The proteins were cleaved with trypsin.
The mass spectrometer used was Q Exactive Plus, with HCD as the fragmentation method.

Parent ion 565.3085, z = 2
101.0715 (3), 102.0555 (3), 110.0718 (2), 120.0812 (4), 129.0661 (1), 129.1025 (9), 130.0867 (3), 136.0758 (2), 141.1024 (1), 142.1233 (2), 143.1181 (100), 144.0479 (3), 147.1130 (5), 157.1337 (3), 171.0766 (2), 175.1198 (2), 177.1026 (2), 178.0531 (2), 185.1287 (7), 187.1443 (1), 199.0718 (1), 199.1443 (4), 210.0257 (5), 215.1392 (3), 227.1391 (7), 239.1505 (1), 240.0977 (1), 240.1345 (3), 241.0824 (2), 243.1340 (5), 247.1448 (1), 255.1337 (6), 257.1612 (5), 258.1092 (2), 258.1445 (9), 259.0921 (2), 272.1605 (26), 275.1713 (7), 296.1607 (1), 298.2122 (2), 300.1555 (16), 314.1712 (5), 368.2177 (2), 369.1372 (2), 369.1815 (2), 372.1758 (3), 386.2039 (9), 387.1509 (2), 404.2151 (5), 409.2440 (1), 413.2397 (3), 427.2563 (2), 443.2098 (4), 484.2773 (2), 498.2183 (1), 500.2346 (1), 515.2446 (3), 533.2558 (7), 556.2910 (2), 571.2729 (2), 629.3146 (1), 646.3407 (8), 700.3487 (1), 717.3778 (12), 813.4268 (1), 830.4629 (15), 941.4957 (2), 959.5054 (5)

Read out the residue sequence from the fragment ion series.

Precursor m/z 565.3085 at 2+ works out to 1128.602 Da neutral mass.

The y ladder begins at 19.018 (water plus a proton) and is read from the C-terminus:
y1 147.1130: +128.0952 = K
y2 275.1713: +128.0583 = Q
y3 404.2151: +129.0438 = E
y4 533.2558: +129.0407 = E
y5 646.3407: +113.0849 = L/I
y6 717.3778: +71.0371 = A
y7 830.4629: +113.0851 = L/I
y8 959.5054: +129.0425 = E
From the last y ion up to MH+: 170.10 = L/I with the terminal +57.02

b-ion ladder, read starting at the N-terminus, from a single proton (1.007):
b2 300.1555: +299.1482 = maybe L/I + W; order not shown
b3 413.2397: +113.0842 = L/I
b4 484.2773: +71.0376 = A

Match = (+57.02)-LELALEEQK, mass (calc.) = 1128.603 Da. Note that the steps do not separate L from I.

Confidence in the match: 85%
Annotation: {"y1+": 147.1130, "y2+": 275.1713, "y3+": 404.2151, "y4+": 533.2558, "y5+": 646.3407, "y6+": 717.3778, "y7+": 830.4629, "y8+": 959.5054, "b2+": 300.1555, "b3+": 413.2397, "b4+": 484.2773, "y1-H2O+": 129.1025, "y1-NH3+": 130.0867, "y2-H2O+": 257.1612, "y2-NH3+": 258.1445, "y3-H2O+": 386.2039, "y4-H2O+": 515.2446, "y5-NH3+": 629.3146, "y6-NH3+": 700.3487, "y8-H2O+": 941.4957, "a1+": 143.1181, "a2+": 272.1605, "int. LA-CO": 157.1337, "int. LA": 185.1287, "int. EL-CO": 215.1392, "int. EQ-H2O": 240.0977, "int. EE-H2O": 241.0824, "int. EL": 243.1340, "int. EQ": 258.1092, "int. EE": 259.0921, "int. ELA-H2O": 296.1607, "int. LAL": 298.2122, "int. ELA": 314.1712, "int. LEE": 372.1758, "int. EEQ": 387.1509, "int. ELAL": 427.2563, "int. LEEQ": 500.2346, "immonium Q": 101.0715, "immonium E": 102.0555}